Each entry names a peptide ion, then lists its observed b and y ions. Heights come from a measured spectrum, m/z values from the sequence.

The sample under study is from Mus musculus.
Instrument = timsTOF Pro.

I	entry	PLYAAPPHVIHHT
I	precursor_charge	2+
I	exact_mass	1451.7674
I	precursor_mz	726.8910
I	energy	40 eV
374.207|0.588 b3
394.183|0.471 y3
445.245|0.765 b4
507.267|0.500 y4
516.282|0.801 b5
606.336|0.294 y5
613.334|0.323 b6
710.387|0.331 b7
743.395|0.794 y6
840.448|0.537 y7
847.446|0.544 b8
937.500|1.000 y8
1008.537|0.912 y9
1059.599|0.066 b10
1079.574|0.331 y10
$$$$

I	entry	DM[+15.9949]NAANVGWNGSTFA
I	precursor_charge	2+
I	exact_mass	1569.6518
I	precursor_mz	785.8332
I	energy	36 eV
338.171|0.445 y3
377.113|0.525 b3
425.203|0.474 y4
448.150|0.963 b4
482.225|0.409 y5
519.187|0.745 b5
596.267|0.577 y6
633.230|0.277 b6
732.298|0.913 b7
782.347|0.248 y7
789.320|0.562 b8
839.368|1.000 y8
938.437|0.182 y9
975.399|0.482 b9
1052.480|0.496 y10
1089.442|0.380 b10
$$$$

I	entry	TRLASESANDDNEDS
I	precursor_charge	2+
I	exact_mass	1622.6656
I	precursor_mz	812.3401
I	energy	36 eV
350.119|0.500 y3
371.240|0.457 b3
442.277|0.500 b4
464.162|0.424 y4
529.309|0.826 b5
579.189|0.489 y5
658.352|0.935 b6
694.216|0.543 y6
745.384|0.641 b7
808.259|1.000 y7
816.421|0.413 b8
879.296|0.120 y8
930.464|0.565 b9
966.328|0.500 y9
1045.491|0.620 b10
1095.371|0.652 y10
$$$$

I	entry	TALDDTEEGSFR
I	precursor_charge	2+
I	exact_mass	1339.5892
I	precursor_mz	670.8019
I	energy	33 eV
401.203|0.481 b4
409.219|0.376 y3
466.241|0.481 y4
516.230|0.302 b5
595.283|0.685 y5
617.278|0.488 b6
724.326|0.759 y6
746.320|0.333 b7
825.374|0.315 y7
875.363|0.432 b8
940.401|0.543 y8
1019.416|0.296 b10
1055.428|1.000 y9
$$$$

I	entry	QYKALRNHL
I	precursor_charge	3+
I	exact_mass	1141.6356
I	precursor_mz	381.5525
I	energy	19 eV
362.217|0.790 y6++
426.264|0.901 y7++
437.748|0.951 b7++
506.278|1.000 b8++
507.796|0.914 y8++
539.305|0.766 y4
652.389|0.852 y5
723.426|0.778 y6
760.446|0.407 b6
851.521|0.580 y7
$$$$

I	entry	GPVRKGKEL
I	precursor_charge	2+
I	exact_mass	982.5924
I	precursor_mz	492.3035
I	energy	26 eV
389.239|0.612 y3
410.251|0.948 b4
446.261|0.646 y4
538.346|0.802 b5
574.356|0.776 y5
595.367|0.371 b6
723.462|1.000 b7
730.457|0.241 y6
829.525|0.655 y7
852.505|0.517 b8
$$$$

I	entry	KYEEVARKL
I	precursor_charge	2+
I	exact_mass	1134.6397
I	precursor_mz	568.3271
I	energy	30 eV
416.298|0.168 y3
421.208|0.359 b3
487.335|0.637 y4
550.251|0.244 b4
586.404|0.206 y5
649.319|0.485 b5
715.446|0.897 y6
720.356|0.034 b6
844.489|1.000 y7
876.457|0.271 b7
1004.552|0.183 b8
1007.552|0.752 y8
$$$$

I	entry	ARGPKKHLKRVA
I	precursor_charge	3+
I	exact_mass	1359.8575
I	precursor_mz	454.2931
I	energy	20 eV
362.235|0.352 y6++
388.238|0.615 b7++
426.282|1.000 y7++
444.780|0.978 b8++
473.319|0.659 y4
508.827|0.626 b9++
510.315|0.374 b5
586.404|0.308 y5
638.410|0.461 b6
$$$$

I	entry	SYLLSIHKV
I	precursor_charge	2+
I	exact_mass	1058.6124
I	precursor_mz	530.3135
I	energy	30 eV
364.187|0.387 b3
383.240|0.368 y3
477.271|0.015 b4
496.324|0.146 y4
564.303|0.069 b5
583.356|0.685 y5
696.440|1.000 y6
809.524|0.827 y7
814.446|0.128 b7
942.541|0.055 b8
972.588|0.085 y8
$$$$

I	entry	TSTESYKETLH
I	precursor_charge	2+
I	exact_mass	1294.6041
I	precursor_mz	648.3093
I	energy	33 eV
499.251|0.250 y4
506.209|0.737 b5
627.346|0.342 y5
669.273|0.158 b6
790.409|1.000 y6
877.441|0.842 y7
926.410|0.316 b8
1006.484|0.566 y8
1027.458|0.118 b9
$$$$

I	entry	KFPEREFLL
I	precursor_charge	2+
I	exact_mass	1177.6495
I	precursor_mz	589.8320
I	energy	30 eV
658.367|0.360 b5
787.410|0.324 b6
806.441|0.228 y6
903.493|1.000 y7
934.478|0.079 b7
1047.562|0.465 b8
1050.562|0.693 y8
$$$$

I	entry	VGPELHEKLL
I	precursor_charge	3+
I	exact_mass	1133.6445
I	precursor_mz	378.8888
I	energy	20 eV
373.281|0.253 y3
441.258|0.187 y7++
445.740|0.382 b8++
489.785|0.498 y8++
502.282|0.212 b9++
502.324|0.158 y4
518.295|1.000 y9++
639.382|0.058 y5
752.466|0.129 y6
881.509|0.042 y7
$$$$

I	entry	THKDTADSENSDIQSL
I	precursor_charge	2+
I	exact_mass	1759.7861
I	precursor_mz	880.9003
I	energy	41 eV
347.193|0.367 y3
367.209|1.000 b3
460.277|0.310 y4
482.236|0.405 b4
575.304|0.361 y5
583.283|0.304 b5
654.321|0.316 b6
769.348|0.816 b7
776.378|0.874 y7
856.380|0.279 b8
985.422|0.462 b9
992.453|0.361 y9
1099.465|0.348 b10
$$$$

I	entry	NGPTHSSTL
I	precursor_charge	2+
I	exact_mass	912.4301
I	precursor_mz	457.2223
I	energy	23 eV
370.172|0.300 b4
507.231|0.329 b5
544.273|0.700 y5
594.263|0.300 b6
645.320|0.500 y6
681.295|0.343 b7
742.373|0.500 y7
782.343|0.586 b8
799.394|1.000 y8
$$$$